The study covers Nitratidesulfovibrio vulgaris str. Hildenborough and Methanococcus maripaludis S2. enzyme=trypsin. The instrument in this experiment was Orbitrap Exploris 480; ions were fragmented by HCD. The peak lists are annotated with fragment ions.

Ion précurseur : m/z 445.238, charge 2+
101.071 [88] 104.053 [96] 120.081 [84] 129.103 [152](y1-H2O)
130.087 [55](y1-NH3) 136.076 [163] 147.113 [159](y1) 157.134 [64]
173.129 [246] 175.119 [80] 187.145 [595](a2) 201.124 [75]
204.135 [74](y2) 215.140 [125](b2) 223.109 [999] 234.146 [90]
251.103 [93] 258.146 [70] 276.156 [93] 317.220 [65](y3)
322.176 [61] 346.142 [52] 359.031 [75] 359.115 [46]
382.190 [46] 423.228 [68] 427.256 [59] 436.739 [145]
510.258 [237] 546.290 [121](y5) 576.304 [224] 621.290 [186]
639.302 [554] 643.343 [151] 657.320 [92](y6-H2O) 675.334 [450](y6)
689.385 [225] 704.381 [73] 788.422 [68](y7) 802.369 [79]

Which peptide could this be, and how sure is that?
1. TLENDLGK	99%
Apparently also in the isolation window: SYESFEK, charge 2, m/z 445.20; its peaks: b2 251.103, y2 276.156, y3 423.228, y4 510.258, y5 639.302, y6 802.369